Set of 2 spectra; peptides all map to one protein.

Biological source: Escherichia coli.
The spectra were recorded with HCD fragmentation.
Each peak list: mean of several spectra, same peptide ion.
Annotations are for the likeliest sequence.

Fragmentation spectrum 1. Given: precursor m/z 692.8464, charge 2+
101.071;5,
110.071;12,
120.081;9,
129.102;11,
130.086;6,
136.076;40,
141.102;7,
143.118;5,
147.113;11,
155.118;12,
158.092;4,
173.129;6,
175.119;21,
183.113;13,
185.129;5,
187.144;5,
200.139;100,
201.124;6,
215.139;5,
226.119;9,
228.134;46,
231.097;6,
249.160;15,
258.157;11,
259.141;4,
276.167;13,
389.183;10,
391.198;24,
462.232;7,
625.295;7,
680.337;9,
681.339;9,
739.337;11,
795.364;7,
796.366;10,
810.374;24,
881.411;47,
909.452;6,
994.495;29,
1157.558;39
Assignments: {"y1": 175.12, "y2": 276.17, "y4": 462.23, "y5": 625.30, "y6": 739.34, "y7": 810.37, "y8": 881.41, "y9": 994.50, "y10": 1157.56, "b2": 228.13, "b3": 391.20, "y1-NH3": 158.09, "y2-H2O": 258.16, "y2-NH3": 259.14, "a2": 200.14, "int(LA)": 185.13, "int(ET)": 231.10, "imm Y": 136.08}
Suggested sequence: NIYLAANYGETR 99%

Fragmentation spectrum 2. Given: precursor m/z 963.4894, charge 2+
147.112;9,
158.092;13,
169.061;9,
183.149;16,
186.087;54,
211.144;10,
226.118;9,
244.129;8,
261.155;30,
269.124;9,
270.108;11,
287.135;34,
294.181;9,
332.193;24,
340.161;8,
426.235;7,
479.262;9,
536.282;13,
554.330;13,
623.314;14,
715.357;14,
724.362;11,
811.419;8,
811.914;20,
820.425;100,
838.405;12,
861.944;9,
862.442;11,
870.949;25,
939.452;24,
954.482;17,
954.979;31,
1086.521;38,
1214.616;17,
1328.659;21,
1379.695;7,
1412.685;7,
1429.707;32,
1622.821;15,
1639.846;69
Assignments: {"y1": 147.11, "y2": 261.16, "y3": 332.19, "y4": 479.26, "y5": 536.28, "y6": 623.31, "y7": 724.36, "y8": 838.41, "y9": 939.45, "y10": 1086.52, "y11": 1214.62, "y12": 1328.66, "y13": 1429.71, "y13²⁺": 715.36, "y15": 1639.85, "y15²⁺": 820.43, "y16²⁺": 870.95, "b2": 186.09, "b3": 287.14, "y2-NH3": 244.13, "y13-NH3": 1412.69, "y15-NH3": 1622.82, "y15-H2O²⁺": 811.42, "y15-NH3²⁺": 811.91, "y16-H2O²⁺": 861.94, "y16-NH3²⁺": 862.44, "b2-NH3": 169.06, "b3-H2O": 269.12, "b3-NH3": 270.11, "a2": 158.09, "parent-H2O²⁺": 954.48, "parent-NH3²⁺": 954.98, "int(PI-CO)": 183.15, "int(PI)": 211.14, "int(PITN)": 426.24, "int(PITNK)": 554.33}
Suggested sequence: NATPITNKFTNTSGFANK 99%

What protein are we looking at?
Outer membrane porin F (ompF, P02931).

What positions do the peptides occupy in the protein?
NIYLAANYGETR (246-257), NATPITNKFTNTSGFANK (258-275).

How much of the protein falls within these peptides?
Coverage = 30/362 residues = 8%.